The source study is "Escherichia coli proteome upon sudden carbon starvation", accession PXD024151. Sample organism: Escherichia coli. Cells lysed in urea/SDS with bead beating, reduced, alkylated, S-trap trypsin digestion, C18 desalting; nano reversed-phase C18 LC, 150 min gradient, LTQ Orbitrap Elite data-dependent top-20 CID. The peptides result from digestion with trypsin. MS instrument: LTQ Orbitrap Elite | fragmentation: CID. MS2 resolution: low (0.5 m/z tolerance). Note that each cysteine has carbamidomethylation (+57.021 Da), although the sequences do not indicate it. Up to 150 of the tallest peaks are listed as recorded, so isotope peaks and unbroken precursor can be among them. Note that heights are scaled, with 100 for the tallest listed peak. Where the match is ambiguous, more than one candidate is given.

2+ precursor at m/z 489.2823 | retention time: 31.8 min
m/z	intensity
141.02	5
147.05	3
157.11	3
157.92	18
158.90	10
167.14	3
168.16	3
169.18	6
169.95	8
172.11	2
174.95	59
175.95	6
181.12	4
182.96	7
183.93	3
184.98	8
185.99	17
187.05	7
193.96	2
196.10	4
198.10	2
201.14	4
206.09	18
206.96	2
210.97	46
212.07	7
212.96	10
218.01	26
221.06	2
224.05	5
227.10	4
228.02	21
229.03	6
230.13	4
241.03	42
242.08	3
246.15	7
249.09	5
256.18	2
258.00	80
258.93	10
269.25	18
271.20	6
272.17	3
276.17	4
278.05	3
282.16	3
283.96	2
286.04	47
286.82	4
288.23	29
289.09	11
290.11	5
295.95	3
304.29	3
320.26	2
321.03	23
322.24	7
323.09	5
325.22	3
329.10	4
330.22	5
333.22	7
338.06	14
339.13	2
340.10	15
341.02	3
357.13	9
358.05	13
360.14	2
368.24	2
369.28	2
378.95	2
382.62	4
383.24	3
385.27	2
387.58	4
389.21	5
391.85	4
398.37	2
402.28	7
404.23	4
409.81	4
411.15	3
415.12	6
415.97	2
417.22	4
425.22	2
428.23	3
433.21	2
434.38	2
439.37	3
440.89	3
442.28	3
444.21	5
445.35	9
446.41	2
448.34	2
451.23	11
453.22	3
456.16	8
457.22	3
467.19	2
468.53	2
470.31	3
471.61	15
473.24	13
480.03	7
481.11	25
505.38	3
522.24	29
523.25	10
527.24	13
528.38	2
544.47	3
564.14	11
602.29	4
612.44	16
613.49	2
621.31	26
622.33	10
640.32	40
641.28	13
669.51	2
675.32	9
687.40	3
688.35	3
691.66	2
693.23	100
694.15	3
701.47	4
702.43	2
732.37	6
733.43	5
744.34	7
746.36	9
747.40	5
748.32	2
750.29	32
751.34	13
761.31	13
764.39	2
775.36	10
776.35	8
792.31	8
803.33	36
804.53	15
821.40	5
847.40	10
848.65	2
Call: AREVALYR [secure, 99%]
Modified residues: none
Chemical formula: C43H72N14O12
Precursor mass error: +4.7 ppm
Share of listed intensity explained: 32%
Neutral mass: 976.550 Da
Ion assignments: [(174.95, "y1"), (338.06, "y2"), (451.23, "y3"), (522.24, "y4"), (621.31, "y5"), (750.29, "y6"), (228.02, "b2"), (357.13, "b3"), (456.16, "b4"), (527.24, "b5"), (640.32, "b6"), (803.33, "b7"), (321.03, "y2-NH3"), (210.97, "b2-NH3"), (340.10, "b3-NH3"), (329.10, "a3"), (775.36, "a7"), (457.22, "b4 isotope"), (523.25, "y4 isotope"), (528.38, "b5 isotope"), (622.33, "y5 isotope"), (641.28, "b6 isotope"), (751.34, "y6 isotope"), (804.53, "b7 isotope")]